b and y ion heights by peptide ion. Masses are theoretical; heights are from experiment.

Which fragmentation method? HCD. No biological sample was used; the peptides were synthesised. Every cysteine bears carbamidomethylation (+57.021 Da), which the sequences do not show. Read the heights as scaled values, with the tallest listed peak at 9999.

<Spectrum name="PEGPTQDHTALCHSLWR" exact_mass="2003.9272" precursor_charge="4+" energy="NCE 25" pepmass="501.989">
<mzs>175.12 227.10 284.12 349.69 361.20 427.55 429.71 431.69 465.89 474.28 482.21 482.21 486.25 508.58 511.22 517.73 521.77 542.26 561.31 572.29 574.27 574.61 593.62 610.28 636.63 640.82 654.29 725.31 762.36 812.89 858.40 861.41</mzs>
<intensities>490 3054 517 901 575 1090 359 784 199 1394 2644 2644 419 226 1628 544 853 339 3589 1577 717 1874 9999 235 2379 864 632 408 320 412 256 103</intensities>
<label>"y1" "b2" "b3" "y5^2" "y2" "y10^3" "y6^2" "b8^2" "y11^3" "y3" "b9^2" "b13^3" "y7^2" "y12^3" "b14^3" "b10^2" "y8^2" "y13^3" "y4" "y9^2" "b11^2" "y14^3" "y15^3" "b6" "y16^3" "y10^2" "b12^2" "b7" "y12^2" "y13^2" "y6" "y14^2"</label>
</Spectrum>

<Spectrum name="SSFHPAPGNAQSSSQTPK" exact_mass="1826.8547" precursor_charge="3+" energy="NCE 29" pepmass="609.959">
<mzs>147.11 175.07 244.17 280.66 314.15 324.17 345.21 362.67 367.69 391.19 431.72 448.21 459.20 467.24 473.27 483.73 547.75 556.25 560.30 591.27 601.29 627.29 647.34 685.34 724.34 734.37 781.36 792.86 827.40 862.43 895.41 933.46 966.44 1094.50 1104.53</mzs>
<intensities>527 531 3120 84 312 114 1240 147 141 290 505 3010 2514 145 453 5029 546 377 1905 613 814 4160 4250 148 188 9999 1653 90 443 2561 4284 434 2353 301 66</intensities>
<label>"y1" "b2" "y2" "y5^2" "b6^2" "y6^2" "y3" "b7^2" "y7^2" "b8^2" "y8^2" "b9^2" "b4" "y9^2" "y4" "b10^2" "b11^2" "b5" "y5" "b12^2" "y12^2" "b6" "y6" "y14^2" "b7" "y7" "b8" "b16^2" "y16^2" "y8" "b9" "y9" "b10" "b11" "y11"</label>
</Spectrum>

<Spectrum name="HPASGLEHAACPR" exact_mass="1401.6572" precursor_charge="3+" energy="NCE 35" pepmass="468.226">
<mzs>175.12 235.12 272.17 306.16 346.67 356.17 415.20 420.69 432.20 450.21 450.72 477.23 486.24 503.24 505.75 549.26 563.29 574.28 584.78 633.31 692.34 711.34 840.38 1010.48 1097.52 1168.55</mzs>
<intensities>1615 4006 1943 260 565 4209 1661 365 1830 743 362 408 339 6996 1296 3913 1122 9999 3618 6440 2949 4074 2210 624 1230 493</intensities>
<label>"y1" "b2" "y2" "b3" "b7^2" "y6^2" "b8^2" "y7^2" "y3" "b5" "b9^2" "y8^2" "b10^2" "y4" "y9^2" "y10^2" "b6" "y5" "y11^2" "y12^2" "b7" "y6" "y7" "y9" "y10" "y11"</label>
</Spectrum>

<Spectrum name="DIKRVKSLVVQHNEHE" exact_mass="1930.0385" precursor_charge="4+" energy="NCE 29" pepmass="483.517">
<mzs>148.06 229.12 285.12 333.14 370.74 496.23 520.33 528.20 549.65 552.78 568.32 569.87 595.34 596.29 633.90 665.26 823.97</mzs>
<intensities>9999 2287 820 1583 1198 1043 2130 1792 780 3308 5649 2019 644 1654 1516 2164 900</intensities>
<label>"y1" "b2" "y2" "y5^2" "b6^2" "y8^2" "b9^2" "y4" "b14^3" "y9^2" "y14^3" "b10^2" "b15^3" "y10^2" "b11^2" "y5" "b14^2"</label>
</Spectrum>

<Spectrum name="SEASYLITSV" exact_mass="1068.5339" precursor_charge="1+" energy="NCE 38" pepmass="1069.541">
<mzs>118.09 205.12 217.08 288.12 306.17 375.15 538.21 651.30</mzs>
<intensities>213 1228 9999 7543 602 3054 1152 525</intensities>
<label>"y1" "y2" "b2" "b3" "y3" "b4" "b5" "b6"</label>
</Spectrum>

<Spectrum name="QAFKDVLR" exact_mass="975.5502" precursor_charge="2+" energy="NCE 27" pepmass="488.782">
<mzs>175.12 200.10 288.20 315.70 347.17 387.27 389.23 424.75 502.30 590.29 630.39 689.36 777.46 848.50</mzs>
<intensities>2868 2148 1317 1665 1055 5058 3239 2419 8608 460 4863 393 9999 1422</intensities>
<label>"y1" "b2" "y2" "y5^2" "b3" "y3" "y6^2" "y7^2" "y4" "b5" "y5" "b6" "y6" "y7"</label>
</Spectrum>

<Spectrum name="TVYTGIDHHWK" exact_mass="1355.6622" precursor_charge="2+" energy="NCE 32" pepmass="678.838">
<mzs>147.11 201.12 333.19 364.19 418.21 446.72 465.23 470.25 497.25 578.78 607.31 628.31 635.34 722.34 835.42 887.43 892.44 993.49 1024.48 1156.55 1210.56</mzs>
<intensities>1105 9999 3044 1594 165 1192 516 4035 2761 5995 4514 473 167 2417 813 467 7026 6542 853 8944 359</intensities>
<label>"y1" "b2" "y2" "b3" "y6^2" "y7^2" "b4" "y3" "y8^2" "y9^2" "y4" "y10^2" "b6" "y5" "y6" "b8" "y7" "y8" "b9" "y9" "b10"</label>
</Spectrum>

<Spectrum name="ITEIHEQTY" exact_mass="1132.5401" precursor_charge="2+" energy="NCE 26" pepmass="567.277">
<mzs>182.08 215.14 283.13 344.18 362.19 411.19 426.22 457.27 476.74 510.74 540.23 594.32 677.29 723.37 790.37 851.43 919.42 952.47 1020.46</mzs>
<intensities>5854 5327 4626 711 178 513 840 231 1752 484 173 735 2126 1296 2005 5273 8217 4436 9999</intensities>
<label>"y1" "b2" "y2" "b3" "b6^2" "y3" "b7^2" "b4" "b8^2" "y8^2" "y4" "b5" "y5" "b6" "y6" "b7" "y7" "b8" "y8"</label>
</Spectrum>

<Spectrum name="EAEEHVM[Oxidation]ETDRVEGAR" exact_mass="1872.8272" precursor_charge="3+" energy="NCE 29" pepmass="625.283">
<mzs>175.12 201.09 303.18 330.13 344.20 516.76 590.27 639.81 708.34 772.86 837.38</mzs>
<intensities>2959 2851 1334 2008 3349 1605 6083 9208 9999 7133 4899</intensities>
<label>"y1" "b2" "y3" "b3" "y6^2" "y9^2" "y10^2" "y11^2" "y12^2" "y13^2" "y14^2"</label>
</Spectrum>

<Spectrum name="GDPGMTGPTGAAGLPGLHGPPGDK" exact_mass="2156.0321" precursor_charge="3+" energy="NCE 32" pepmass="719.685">
<mzs>147.11 173.06 270.11 327.13 354.18 416.21 439.23 458.17 487.76 513.27 559.22 570.29 572.81 608.33 616.24 672.36 707.35 722.88 771.41 799.92 820.43 850.44 877.45 915.96 919.95 944.47 948.46 974.51 1005.97 1070.46 1087.59 1144.61 1215.65 1286.69 1343.71</mzs>
<intensities>1660 389 544 1372 1200 863 386 1994 6357 2851 1233 4926 457 665 823 831 2281 193 2014 2265 331 2106 1021 413 339 843 380 9999 254 257 713 1960 1310 315 590</intensities>
<label>"y1" "b2" "b3" "b4" "y7^2" "y4" "y9^2" "b5" "y10^2" "y5" "b6" "y6" "y12^2" "y13^2" "b7" "y15^2" "y7" "y16^2" "y17^2" "y18^2" "y8" "y19^2" "y9" "y20^2" "b21^2" "y21^2" "b22^2" "y10" "b23^2" "b13" "y11" "y12" "y13" "y14" "y15"</label>
</Spectrum>

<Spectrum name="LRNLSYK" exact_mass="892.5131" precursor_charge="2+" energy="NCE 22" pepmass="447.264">
<mzs>147.11 270.19 292.68 310.18 374.21 384.24 390.72 397.21 497.32 510.29 584.35 624.34 747.41</mzs>
<intensities>7465 348 494 3127 228 446 347 1284 1510 219 5756 806 9999</intensities>
<label>"y1" "b2" "b5^2" "y2" "b6^2" "b3" "y6^2" "y3" "b4" "y4" "b5" "y5" "b6"</label>
</Spectrum>